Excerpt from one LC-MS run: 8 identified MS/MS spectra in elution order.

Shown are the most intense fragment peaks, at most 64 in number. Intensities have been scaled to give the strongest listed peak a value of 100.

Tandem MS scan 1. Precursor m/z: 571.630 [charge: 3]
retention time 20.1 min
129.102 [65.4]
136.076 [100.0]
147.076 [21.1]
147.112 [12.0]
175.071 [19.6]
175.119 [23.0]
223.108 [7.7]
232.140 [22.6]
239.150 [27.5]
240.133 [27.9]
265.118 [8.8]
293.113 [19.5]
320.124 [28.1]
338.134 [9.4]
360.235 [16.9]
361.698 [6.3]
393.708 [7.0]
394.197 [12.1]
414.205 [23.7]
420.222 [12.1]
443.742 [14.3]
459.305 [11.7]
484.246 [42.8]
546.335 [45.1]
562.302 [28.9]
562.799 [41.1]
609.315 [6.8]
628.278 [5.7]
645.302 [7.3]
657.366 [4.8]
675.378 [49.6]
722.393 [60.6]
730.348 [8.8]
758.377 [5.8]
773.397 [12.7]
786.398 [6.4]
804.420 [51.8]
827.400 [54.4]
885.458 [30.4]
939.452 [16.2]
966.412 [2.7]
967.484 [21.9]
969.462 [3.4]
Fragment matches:
y1-H2O+ 129.102
y9+ 827.400
b11-H2O++ 562.302
y9++ 414.205
b8++ 443.742
b7+ 773.397
y1+ 147.112
y8+ 730.348
b6+ 645.302
b6-NH3+ 628.278
Assignment: KGEAMQKLPGTSHGGSK
Match probability: 0.90
Modifications: none | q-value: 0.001 | Organism: Mus musculus

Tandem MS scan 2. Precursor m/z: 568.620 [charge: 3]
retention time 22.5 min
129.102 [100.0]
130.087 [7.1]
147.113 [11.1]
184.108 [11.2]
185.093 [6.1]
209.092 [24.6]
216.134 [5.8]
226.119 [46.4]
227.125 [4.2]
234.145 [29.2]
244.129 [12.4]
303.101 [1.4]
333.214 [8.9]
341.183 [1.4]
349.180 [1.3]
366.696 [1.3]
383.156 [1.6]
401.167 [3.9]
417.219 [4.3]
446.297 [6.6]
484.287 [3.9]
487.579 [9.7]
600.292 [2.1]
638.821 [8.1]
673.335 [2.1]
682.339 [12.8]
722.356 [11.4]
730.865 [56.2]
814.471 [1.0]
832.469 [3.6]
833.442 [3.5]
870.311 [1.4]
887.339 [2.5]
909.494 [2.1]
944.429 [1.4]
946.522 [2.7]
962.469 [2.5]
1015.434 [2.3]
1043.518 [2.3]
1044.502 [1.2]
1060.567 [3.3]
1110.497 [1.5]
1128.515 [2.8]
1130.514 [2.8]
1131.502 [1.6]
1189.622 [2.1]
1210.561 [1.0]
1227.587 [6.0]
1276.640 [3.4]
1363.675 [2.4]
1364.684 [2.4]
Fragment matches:
y1-H2O+ 129.102
y13++ 730.865
b2-H2O+ 226.119
y2+ 234.145
y12++ 682.339
b2+ 244.129
y13-NH3++ 722.356
y1+ 147.113
y13+++ 487.579
y3+ 333.214
y11++ 638.821
y1-NH3+ 130.087
y4+ 446.297
int. PS 185.093
a2+ 216.134
int. PSSE 401.167
y11+ 1276.640
y9+ 1060.567
y8+ 946.522
y12+ iso1 1364.684
y12+ 1363.675
y12-H2O++ 673.335
b3+ 341.183
y7-H2O+ 814.471
Assignment: DKPSSENNEEKLVSK
Match probability: 0.99
Modifications: none | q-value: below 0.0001 | Organism: Mus musculus

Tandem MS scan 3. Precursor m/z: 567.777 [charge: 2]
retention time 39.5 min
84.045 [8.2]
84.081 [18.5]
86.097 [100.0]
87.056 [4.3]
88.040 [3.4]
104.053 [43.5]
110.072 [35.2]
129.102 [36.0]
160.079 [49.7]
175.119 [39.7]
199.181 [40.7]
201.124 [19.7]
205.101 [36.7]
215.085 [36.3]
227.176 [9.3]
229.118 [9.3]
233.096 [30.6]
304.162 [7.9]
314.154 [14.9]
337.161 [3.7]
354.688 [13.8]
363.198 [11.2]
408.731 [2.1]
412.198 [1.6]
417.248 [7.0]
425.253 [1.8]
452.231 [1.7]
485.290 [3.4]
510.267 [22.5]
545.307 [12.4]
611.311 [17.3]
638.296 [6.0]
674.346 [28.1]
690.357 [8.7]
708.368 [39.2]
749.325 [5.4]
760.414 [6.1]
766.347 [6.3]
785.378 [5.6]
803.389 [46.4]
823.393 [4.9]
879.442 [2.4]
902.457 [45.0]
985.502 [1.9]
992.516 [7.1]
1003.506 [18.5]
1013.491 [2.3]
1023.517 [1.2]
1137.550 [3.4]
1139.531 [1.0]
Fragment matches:
Imm-L/I 86.097
y6+ 803.389
y7+ 902.457
Imm-M 104.053
y1+ 175.119
a2+ 205.101
b2-H2O+ 215.085
b2+ 233.096
y5+ 674.346
int. TV 201.124
y8+ 1003.506
b3-H2O+ 314.154
y4+ 545.307
int. VE 229.118
Imm-E-H2O 84.045
y2+ 304.162
y3+ 417.248
y6-H2O+ 785.378
y8-H2O+ 985.502
Assignment: MTVEEQLER
Match probability: 0.99
Modifications: none | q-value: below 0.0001 | Organism: Mus musculus
Likely co-fragmented peptide: IIQAHGGTVDPTFTSR (3+, m/z 567.30): b2+ 227.176, y3+ 363.198, y4+ 510.267, y5+ 611.311, y6+ 708.368, y7+ 823.393, b10+ 992.516, y9+ 1023.517, y11+ 1137.550

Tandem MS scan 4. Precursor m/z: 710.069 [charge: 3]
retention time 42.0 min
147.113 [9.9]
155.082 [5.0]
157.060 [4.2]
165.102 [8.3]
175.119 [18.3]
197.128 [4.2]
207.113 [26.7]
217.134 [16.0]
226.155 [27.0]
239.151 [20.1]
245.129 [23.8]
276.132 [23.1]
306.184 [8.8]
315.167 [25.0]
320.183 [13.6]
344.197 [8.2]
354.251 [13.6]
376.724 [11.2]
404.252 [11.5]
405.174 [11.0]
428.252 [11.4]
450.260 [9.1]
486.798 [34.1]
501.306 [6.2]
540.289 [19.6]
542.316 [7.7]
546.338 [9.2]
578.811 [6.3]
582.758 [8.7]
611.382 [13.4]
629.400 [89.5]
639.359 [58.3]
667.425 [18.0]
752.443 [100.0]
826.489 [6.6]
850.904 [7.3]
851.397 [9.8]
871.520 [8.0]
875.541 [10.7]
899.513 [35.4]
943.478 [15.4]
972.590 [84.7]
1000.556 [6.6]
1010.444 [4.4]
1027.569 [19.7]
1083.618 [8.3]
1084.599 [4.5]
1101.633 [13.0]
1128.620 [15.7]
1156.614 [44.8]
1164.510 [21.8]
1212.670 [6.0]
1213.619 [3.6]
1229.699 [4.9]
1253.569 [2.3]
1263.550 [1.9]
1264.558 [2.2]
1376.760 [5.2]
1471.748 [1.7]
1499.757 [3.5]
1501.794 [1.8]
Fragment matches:
b7+ 752.443
y5+ 629.400
y8+ 972.590
b6+ 639.359
b10+ 1156.614
b8+ 899.513
y8++ 486.798
int. PK 226.155
int. NTV 315.167
int. PF 245.129
b9+ 1027.569
b5+ 540.289
int. PF-CO 217.134
a10+ 1128.620
b6++ 320.183
int. PKK 354.251
y9+ 1101.633
y3+ 404.252
int. NTVI 428.252
b7++ 376.724
y7+ 875.541
y1+ 147.113
b8++ 450.260
y9-H2O+ 1083.618
int. PFV 344.197
a8+ 871.520
y9-H2O++ 542.316
b10++ 578.811
y10-NH3+ 1212.670
y11+ 1376.760
y10+ 1229.699
y9-NH3+ 1084.599
int. VP 197.128
Assignment: ARPNTVIFQEPFVPKKEK
Match probability: 0.99
Modifications: none | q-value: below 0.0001 | Organism: Mus musculus

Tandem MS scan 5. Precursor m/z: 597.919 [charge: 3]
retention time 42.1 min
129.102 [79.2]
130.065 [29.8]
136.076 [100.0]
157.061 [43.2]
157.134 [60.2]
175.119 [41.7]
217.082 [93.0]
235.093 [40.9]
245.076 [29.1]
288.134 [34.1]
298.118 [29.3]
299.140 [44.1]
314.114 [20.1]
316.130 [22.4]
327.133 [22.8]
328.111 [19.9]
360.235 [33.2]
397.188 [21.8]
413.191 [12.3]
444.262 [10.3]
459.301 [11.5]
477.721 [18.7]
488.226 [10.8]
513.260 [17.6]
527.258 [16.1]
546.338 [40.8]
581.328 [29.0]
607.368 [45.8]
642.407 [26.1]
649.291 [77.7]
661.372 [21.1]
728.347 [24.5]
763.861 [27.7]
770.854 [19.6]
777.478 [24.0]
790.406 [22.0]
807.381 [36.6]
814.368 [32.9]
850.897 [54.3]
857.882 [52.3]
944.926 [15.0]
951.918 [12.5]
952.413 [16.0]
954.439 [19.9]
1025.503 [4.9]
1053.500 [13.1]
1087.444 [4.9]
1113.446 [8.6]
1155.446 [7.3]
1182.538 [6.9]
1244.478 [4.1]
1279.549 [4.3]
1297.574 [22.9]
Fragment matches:
y2-H2O+ 217.082
b11++ 649.291
a2+ 157.134
y2+ 235.093
b7-H2O+ 807.381
b5+ 581.328
b11+ 1297.574
b8+ 954.439
b8++ 477.721
b9++ 527.258
b9+ 1053.500
b4+ 444.262
b10+ 1182.538
a9+ 1025.503
b11-H2O+ 1279.549
Assignment: ALKMHEDEVEDMEDT
Match probability: 0.99
Modifications: none | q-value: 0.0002 | Organism: Mus musculus

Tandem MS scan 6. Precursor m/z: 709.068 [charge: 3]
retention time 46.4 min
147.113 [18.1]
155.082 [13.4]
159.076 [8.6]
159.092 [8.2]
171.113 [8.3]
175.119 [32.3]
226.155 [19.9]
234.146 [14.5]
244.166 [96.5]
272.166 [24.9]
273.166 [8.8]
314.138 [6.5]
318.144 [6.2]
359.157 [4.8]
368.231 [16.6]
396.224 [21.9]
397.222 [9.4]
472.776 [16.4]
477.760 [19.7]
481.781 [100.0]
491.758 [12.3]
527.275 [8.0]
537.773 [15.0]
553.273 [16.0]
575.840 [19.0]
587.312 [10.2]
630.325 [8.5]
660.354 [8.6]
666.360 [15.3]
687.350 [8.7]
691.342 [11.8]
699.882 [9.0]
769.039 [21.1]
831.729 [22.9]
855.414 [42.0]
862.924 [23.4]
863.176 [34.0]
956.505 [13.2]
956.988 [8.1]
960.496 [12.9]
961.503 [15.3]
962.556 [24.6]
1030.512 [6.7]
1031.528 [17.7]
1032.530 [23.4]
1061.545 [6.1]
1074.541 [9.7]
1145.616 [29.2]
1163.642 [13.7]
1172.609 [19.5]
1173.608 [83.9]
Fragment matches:
y9++ 481.781
y9+ 962.556
y1+ 147.113
y9-H2O++ 472.776
b5+ 553.273
b6+ 666.360
y2+ 234.146
b11+ 1163.642
Assignment: LSSHQLVAVLDPPRAGLHSK
Match probability: 0.90
Modifications: none | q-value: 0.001 | Organism: Mus musculus

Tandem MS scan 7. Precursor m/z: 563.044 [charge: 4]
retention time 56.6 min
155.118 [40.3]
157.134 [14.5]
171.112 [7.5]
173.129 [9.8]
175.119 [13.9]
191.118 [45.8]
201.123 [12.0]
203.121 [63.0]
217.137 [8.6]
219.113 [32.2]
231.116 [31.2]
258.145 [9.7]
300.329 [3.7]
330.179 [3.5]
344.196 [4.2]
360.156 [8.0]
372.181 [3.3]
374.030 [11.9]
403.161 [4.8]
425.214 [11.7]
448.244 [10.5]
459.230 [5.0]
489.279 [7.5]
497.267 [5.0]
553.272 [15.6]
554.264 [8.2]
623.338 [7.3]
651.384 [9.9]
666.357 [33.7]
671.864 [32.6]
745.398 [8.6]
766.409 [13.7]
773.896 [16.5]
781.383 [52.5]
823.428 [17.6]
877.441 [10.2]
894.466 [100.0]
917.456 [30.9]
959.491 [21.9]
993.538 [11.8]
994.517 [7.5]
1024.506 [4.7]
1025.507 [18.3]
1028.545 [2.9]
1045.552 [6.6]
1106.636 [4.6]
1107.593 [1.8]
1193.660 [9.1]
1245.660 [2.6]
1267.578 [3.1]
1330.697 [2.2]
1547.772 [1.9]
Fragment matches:
y7+ 894.466
a2+ 191.118
b2+ 219.113
y17++ 959.491
y14++ 823.428
y13++ 773.896
y6+ 766.409
y8+ 993.538
y7-NH3+ 877.441
y5+ 651.384
y2-NH3+ 258.145
y10+ 1193.660
y8++ 497.267
y9+ 1106.636
y11+ 1330.697
Assignment: FAIGSQVSEHSIVQDFTKQK
Match probability: 0.99
Modifications: none | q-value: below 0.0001 | Organism: Mus musculus

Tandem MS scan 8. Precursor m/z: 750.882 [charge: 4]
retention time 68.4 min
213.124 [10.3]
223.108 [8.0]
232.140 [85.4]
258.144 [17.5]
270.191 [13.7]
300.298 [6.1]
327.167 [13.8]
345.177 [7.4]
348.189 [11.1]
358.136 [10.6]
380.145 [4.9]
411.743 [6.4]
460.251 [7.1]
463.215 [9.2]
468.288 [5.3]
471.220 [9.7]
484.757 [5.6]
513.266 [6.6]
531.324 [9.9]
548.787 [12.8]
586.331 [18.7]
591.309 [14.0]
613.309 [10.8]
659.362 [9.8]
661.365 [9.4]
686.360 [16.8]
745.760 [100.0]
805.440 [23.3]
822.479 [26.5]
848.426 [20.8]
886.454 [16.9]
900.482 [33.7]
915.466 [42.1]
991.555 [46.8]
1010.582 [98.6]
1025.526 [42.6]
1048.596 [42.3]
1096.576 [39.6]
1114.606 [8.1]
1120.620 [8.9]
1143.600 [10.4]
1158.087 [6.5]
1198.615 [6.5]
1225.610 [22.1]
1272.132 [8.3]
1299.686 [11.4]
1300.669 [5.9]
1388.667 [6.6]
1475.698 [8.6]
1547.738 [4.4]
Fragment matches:
y9+ 1025.526
y10+ 1096.576
y7+ 805.440
y11+ 1225.610
y23+++ 848.426
b3+ 258.144
y5+ 591.309
b4-H2O+ 327.167
y10++ 548.787
y3+ 348.189
y11++ 613.309
int. NDQ 358.136
int. INDQ 471.220
y4+ 463.215
y13+ 1475.698
y23++ 1272.132
y4-H2O++ 223.108
b4+ 345.177
y9++ 513.266
y12+ 1388.667
y8++ 484.757
int. SYE 380.145
Assignment: SAVSINDQLVKEGLASYEAGYTLKDNSK
Match probability: 0.90
Modifications: none | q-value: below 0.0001 | Organism: Mus musculus

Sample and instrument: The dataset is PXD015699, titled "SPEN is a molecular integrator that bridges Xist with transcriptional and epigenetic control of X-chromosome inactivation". The sample was obtained from Mus musculus. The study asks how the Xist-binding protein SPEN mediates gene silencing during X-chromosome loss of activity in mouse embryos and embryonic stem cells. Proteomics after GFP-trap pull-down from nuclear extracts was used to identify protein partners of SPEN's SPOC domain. Sample conditions: material: nuclear extract; extract: GFP-trap immunoprecipitate. Digestion was done with trypsin. The instrument in this experiment was Q Exactive HF-X; ions were fragmented by HCD.